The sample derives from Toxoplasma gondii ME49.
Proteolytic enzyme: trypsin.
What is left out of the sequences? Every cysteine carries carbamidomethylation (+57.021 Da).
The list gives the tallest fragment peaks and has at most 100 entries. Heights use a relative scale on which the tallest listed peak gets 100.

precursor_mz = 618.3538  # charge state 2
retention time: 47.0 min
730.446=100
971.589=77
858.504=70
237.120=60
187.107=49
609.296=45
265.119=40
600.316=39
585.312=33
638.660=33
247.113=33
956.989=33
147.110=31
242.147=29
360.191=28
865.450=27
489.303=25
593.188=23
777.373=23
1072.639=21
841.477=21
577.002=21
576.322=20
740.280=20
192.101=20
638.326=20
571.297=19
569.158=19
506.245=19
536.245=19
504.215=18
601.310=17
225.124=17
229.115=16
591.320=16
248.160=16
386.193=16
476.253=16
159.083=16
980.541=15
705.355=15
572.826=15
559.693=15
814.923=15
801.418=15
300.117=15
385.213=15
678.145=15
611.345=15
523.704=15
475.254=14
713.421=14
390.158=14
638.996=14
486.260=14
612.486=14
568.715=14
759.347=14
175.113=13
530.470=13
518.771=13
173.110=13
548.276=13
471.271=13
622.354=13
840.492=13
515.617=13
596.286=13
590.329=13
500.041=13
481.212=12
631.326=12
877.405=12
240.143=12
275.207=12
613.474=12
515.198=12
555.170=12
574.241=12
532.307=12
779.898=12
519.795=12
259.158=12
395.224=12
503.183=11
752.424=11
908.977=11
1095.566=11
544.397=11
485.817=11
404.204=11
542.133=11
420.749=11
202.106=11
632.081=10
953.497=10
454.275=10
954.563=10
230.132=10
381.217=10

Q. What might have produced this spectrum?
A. YTIQLQQLTK
ID confidence: 99%

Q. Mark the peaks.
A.
- y2, 248.160
- y4, 489.303
- y6, 730.446
- y7, 858.504
- y8, 971.589
- y9, 1072.639
- b2, 265.119
- y6-17, 713.421
- y7-18, 840.492
- y7-17, 841.477
- y7-18^2, 420.749
- y8-17, 954.563
- b3-18, 360.191